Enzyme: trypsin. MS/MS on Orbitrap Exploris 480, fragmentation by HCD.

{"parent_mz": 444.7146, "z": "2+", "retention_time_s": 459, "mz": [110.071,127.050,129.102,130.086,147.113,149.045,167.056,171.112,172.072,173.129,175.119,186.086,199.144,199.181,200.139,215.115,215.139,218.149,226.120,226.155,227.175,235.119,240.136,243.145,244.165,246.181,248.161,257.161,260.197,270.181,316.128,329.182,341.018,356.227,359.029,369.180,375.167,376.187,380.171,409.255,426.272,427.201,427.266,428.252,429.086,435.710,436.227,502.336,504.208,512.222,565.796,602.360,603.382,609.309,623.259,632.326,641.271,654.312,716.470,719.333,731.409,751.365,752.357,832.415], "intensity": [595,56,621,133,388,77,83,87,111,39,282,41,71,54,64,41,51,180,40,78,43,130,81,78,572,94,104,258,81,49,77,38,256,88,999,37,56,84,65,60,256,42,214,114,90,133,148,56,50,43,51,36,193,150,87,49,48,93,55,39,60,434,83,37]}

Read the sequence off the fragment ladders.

Given a precursor m/z of 444.7146 and a charge of 2+, the neutral mass equals 887.415 Da.

For the y series, read from the C-terminus and start from water plus a proton (19.018):
y1 147.113: +128.095 = K
y2 248.161: +101.048 = T
y? 654.312: +406.151 = an unresolved gap
y? 751.365: +97.053 = P
The whole peptide (MH+) lies 137.06 above the last y ion, matching H

b series, read from the N-terminus, beginning at a proton (1.007):
b2 235.119: +234.112 = a gap (could be A + Y, or F + S, or H + P, in either order)
b4 512.222: +277.103 = a gap (could be N + Y, in either order)
b5 641.271: +129.049 = E
Subtracting water and the last b ion from MH+: 229.14 = a gap (could be K + T, in either order)

Reading, N- to C-terminus: HP{277.103}ETK (unresolved stretches are given as masses).

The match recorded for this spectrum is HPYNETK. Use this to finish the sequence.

277.103 Da is YN, whose residues add up to 277.106.
Whole peptide: calculated 887.414 Da, measured 887.415.

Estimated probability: 0.99
Matched peaks: H immonium = 110.071, y1-18 = 129.102, y1-17 = 130.086, y1 = 147.113, b2 = 235.119, y2 = 248.161, int PYN = 375.167, y6^2+ = 376.187, b3-18 = 380.171, prec-18^2+ = 435.710, int PYNE = 504.208, b4 = 512.222, b5-18 = 623.259, b5 = 641.271, y5 = 654.312, y6 = 751.365